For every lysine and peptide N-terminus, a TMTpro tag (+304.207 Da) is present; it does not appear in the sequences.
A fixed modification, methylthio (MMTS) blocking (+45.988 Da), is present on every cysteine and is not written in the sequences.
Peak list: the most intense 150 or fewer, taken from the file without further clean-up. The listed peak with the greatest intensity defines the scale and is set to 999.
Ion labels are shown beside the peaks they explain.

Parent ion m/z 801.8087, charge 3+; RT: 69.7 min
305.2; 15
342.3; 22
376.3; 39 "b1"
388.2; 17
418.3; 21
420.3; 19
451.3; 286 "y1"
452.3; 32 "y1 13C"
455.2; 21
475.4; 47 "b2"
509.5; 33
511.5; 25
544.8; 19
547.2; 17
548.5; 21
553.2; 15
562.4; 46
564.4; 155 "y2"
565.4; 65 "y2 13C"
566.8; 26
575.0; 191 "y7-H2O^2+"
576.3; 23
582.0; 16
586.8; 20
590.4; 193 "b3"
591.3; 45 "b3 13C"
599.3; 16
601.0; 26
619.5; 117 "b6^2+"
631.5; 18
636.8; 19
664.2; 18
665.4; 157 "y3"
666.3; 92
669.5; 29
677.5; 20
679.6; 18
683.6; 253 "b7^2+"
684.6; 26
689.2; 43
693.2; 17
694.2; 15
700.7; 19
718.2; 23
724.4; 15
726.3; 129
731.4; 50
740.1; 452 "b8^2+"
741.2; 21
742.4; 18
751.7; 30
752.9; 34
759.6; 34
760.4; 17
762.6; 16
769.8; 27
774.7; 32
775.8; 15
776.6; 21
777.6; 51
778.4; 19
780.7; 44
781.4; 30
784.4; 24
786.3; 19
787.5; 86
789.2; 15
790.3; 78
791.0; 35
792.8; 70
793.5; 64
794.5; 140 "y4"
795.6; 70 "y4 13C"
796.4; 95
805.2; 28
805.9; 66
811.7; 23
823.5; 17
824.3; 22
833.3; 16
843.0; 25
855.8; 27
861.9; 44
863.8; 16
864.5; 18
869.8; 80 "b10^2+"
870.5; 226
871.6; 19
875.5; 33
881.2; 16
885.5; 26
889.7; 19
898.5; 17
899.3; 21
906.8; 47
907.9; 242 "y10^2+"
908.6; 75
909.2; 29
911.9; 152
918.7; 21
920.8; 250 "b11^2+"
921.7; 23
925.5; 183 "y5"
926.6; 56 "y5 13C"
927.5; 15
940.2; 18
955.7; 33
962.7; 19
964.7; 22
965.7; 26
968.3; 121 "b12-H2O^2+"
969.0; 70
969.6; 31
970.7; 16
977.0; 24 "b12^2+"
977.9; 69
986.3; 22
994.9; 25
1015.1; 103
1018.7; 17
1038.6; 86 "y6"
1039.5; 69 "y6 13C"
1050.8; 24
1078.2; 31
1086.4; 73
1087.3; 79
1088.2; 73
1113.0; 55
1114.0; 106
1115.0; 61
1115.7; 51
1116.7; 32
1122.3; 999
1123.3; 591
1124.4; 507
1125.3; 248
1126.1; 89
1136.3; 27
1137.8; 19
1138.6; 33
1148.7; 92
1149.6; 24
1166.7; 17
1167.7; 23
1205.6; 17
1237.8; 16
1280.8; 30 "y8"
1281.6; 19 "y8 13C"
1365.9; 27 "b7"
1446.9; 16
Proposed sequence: AVDKTNQLMETLK - 0.99
Chemical formula: C87[13C]21H186N20[15N]6O31S
Calculated mass: 2402.4025 Da
Precursor mass error: +0.7 ppm
Intensity explained: 34%
Bond coverage: 11 of 12
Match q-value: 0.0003
Source protein: Golgin subfamily B member 1 (GOLGB1, Q14789)
Organism: Homo sapiens
Precursor neutral mass: 2402.404 Da

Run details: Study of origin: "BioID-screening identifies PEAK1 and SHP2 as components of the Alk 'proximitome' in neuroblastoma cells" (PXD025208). The sample was taken from Homo sapiens. Protease: trypsin. Instrument = Orbitrap Fusion Lumos; fragmentation = CID. MS2 resolution: low (0.5 m/z tolerance).